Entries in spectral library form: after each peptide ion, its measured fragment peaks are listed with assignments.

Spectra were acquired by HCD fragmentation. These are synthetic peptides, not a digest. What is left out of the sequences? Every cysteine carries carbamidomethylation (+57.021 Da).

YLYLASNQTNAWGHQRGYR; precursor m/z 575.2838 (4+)
110.07	100	Imm-H
120.08	306	?
129.10	310	?
130.09	62	?
136.08	999	Imm-Y
147.11	86	?
157.13	49	?
159.08	69	int. AS
159.09	50	Imm-W
166.05	252	?
173.13	73	?
175.12	85	y1+
183.15	61	?
191.12	158	?
201.12	51	?
207.11	61	?
219.11	93	?
223.07	169	?
249.16	938	a2+
272.07	74	?
277.15	443	b2+
310.11	240	?
348.19	47	int. YLA
437.22	103	y7++
440.22	84	b3+
461.27	63	?
470.22	77	?
511.29	51	?
530.26	224	y8++
541.59	45	?
553.26	52	?
565.78	241	y9++
569.29	65	?
610.36	63	?
614.30	78	?
614.79	51	?
620.27	63	?
622.80	388	y10++
664.81	51	y11-NH3++
673.33	531	y11++
691.39	107	?
728.84	119	y12-NH3++
729.36	102	?
737.36	195	y12++
740.44	73	?
777.36	55	?
783.33	81	?
785.86	50	y13-NH3++
794.37	173	y13++
794.89	97	?
829.38	124	y14-NH3++
837.89	372	y14++
838.38	275	?
839.51	138	?
856.40	78	?
864.41	101	y15-H2O++
864.91	213	y15-NH3++
873.42	657	y15++
926.53	60	?
929.95	111	y16++
930.42	135	?
931.41	45	?
939.42	57	?
983.55	53	?
Certainty: 99%

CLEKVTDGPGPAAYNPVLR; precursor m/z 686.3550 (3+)
101.07	123	?
102.05	116	Imm-E
110.07	302	?
120.08	602	?
129.07	112	?
129.10	999	?
130.09	246	?
133.04	115	a1+
136.08	571	Imm-Y
141.10	141	?
147.11	317	?
155.08	115	?
169.10	162	?
169.13	108	?
171.08	162	?
173.13	143	?
175.12	426	y1+
185.17	115	?
191.12	232	?
197.13	191	?
200.14	119	?
201.12	132	?
212.10	119	int. GPG
215.14	236	?
219.11	118	?
226.16	132	?
240.14	183	int. PAA
243.13	226	?
246.13	273	a2+
258.15	140	?
274.12	171	b2+
332.16	140	?
472.23	113	?
484.32	288	y4+
500.79	231	y9++
520.24	121	b10-H2O++
538.26	110	?
582.84	189	?
598.37	220	y5+
601.29	204	?
604.29	108	b12-H2O++
612.31	114	?
630.32	146	?
631.37	131	?
642.35	141	?
654.34	112	?
664.35	190	?
668.34	371	?
677.34	204	?
679.90	316	?
761.44	606	y6+
787.40	122	?
800.42	140	?
801.41	118	?
832.47	575	y7+
834.40	138	?
864.94	112	?
903.49	321	?
971.46	122	?
996.48	115	?
1000.56	287	y9+
1039.50	195	?
1057.54	356	?
1058.56	132	?
Certainty: 99%

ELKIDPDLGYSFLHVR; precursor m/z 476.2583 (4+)
120.08	18	Imm-F
129.10	32	?
136.08	96	Imm-Y
175.12	36	y1+
193.10	112	int. GY-CO
197.13	22	?
201.12	14	int. ID-CO
207.11	16	int. SF-CO
213.09	123	int. DP
215.14	27	a2+
221.09	47	int. GY
229.12	13	int. ID
235.11	12	int. SF
251.10	13	int. YS
262.67	15	y4++
274.19	46	y2+
280.17	43	?
290.11	15	int. GYS-H2O
291.17	22	b5-H2O++
307.84	19	y7+++
308.12	31	int. GYS
328.11	16	int. DPD
336.20	45	y5++
339.69	31	b6-H2O++
353.22	17	b3-H2O+
357.21	19	int. KID
364.54	79	y9+++
370.71	16	y6-H2O++
379.72	248	y6++
397.21	35	b7-H2O++
406.21	13	b7++
411.25	145	y3+
429.23	42	?
430.75	61	?
435.23	152	y11+++
437.18	17	?
448.29	12	?
452.24	15	y7-H2O++
461.25	268	y7++
466.30	73	b4-H2O+
467.25	26	?
467.50	27	?
468.24	19	?
472.24	20	?
473.26	14	?
480.76	52	y8-H2O++
489.76	999	y8++
524.33	117	y4+
546.30	292	y9++
553.97	30	y14+++
569.29	25	?
581.33	408	b5-H2O+
594.81	25	y10-H2O++
599.34	60	b5+
603.82	62	y10++
643.34	21	y11-H2O++
652.34	44	y11++
671.40	90	y5+
678.38	30	b6-H2O+
758.43	173	y6+
793.41	358	b7-H2O+
811.42	165	b7+
945.50	22	?
978.51	24	y8+
Certainty: 99%